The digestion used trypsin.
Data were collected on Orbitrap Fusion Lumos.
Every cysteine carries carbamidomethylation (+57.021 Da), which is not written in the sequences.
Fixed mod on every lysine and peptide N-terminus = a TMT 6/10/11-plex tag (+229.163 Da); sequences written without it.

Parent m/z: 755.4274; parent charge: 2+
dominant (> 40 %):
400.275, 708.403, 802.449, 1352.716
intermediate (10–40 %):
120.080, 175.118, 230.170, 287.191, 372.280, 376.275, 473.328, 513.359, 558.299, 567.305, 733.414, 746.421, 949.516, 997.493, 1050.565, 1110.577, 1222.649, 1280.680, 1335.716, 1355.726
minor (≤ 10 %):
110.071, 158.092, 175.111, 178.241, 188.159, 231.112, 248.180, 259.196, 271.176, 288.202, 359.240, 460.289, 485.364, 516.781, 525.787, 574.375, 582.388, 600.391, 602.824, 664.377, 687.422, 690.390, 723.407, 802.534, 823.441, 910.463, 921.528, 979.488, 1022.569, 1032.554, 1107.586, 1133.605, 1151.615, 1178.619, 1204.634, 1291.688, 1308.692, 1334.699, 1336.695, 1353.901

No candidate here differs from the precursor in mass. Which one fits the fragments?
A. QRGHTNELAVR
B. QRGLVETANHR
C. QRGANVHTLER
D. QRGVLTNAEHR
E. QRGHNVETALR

Answer E: QRGHNVETALR. Match counts for b and y ions: 4 for A, 2 for B, 2 for C, 2 for D and 12 for E.

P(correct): 99%
Assignments:
  110.071 immonium H
  158.092 y1-NH3
  175.118 y1
  230.170 intact tag
  271.176 y2-NH3
  288.202 y2
  359.240 y3
  460.289 y4
  516.781 b7-H2O 2+
  525.787 b7 2+
  567.305 b8-H2O 2+
  602.824 b9-H2O 2+
  690.390 b4-H2O
  708.403 b4
  746.421 p-H2O 2+
  802.449 y7
  921.528 b6
  979.488 y9-NH3
  1022.569 a7
  1032.554 b7-H2O
  1050.565 b7
  1133.605 b8-H2O
  1151.615 b8
  1204.634 b9-H2O
  1222.649 b9
  1335.716 b10